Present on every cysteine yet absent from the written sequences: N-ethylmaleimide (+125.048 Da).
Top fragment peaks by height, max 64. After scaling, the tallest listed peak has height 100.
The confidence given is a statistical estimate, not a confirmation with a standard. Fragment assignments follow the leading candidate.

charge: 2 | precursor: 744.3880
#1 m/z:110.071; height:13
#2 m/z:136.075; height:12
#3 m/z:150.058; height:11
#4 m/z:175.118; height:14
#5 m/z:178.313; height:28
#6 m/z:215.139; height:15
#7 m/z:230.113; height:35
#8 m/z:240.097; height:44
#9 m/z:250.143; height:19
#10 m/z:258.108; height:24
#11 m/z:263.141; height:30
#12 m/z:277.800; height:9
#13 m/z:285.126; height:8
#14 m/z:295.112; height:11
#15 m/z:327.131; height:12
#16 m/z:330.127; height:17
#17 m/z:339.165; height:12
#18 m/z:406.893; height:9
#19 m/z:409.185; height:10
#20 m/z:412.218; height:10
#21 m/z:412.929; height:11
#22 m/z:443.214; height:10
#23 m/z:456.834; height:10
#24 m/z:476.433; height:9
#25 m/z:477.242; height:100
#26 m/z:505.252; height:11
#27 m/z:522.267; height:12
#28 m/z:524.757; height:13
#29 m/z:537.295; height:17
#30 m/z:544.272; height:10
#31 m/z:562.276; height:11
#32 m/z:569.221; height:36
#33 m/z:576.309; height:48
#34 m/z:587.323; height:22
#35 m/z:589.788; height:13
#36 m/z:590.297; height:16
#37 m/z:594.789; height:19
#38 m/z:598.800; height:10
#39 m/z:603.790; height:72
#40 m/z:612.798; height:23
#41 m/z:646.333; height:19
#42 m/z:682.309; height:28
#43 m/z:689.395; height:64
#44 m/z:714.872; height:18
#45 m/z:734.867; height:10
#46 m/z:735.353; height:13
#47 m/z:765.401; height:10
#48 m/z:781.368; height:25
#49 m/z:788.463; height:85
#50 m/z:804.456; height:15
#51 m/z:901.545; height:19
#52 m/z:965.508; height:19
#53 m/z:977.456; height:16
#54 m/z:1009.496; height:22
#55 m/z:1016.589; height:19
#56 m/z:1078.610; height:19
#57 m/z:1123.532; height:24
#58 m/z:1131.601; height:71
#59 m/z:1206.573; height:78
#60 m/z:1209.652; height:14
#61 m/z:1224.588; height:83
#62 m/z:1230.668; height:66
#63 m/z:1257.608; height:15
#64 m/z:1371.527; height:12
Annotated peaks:
mz,ion
175.118,y1
477.242,y5
576.309,y6
689.395,y7
788.463,y8
901.545,y9
1131.601,y11
1230.668,y12
258.108,b2
240.097,b2-H2O
339.165,b3-H2O
569.221,b5-H2O
682.309,b6-H2O
781.368,b7-H2O
230.113,a2
330.127,int VDD
443.214,int VDDI
Proposed peptides:
1. EQVDDIVLVGGSTR (99%)
Mods: none; Formula: C62H106N18O24; Monoisotopic mass: 1486.7627 Da; Precursor error: -0.9 ppm; Share of listed intensity explained: 44%; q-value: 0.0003; Stretches of unproven order: E1-Q2, G10-T13

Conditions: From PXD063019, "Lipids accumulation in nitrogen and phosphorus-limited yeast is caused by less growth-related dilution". Species listed for the study: Yarrowia lipolytica and Rhodotorula toruloides. Experimental condition: strain: IFO0880; material: cells; method: label-free data-dependent acquisition, Orbitrap Fusion Lumos. Protein cleavage by trypsin. Frag. method: HCD.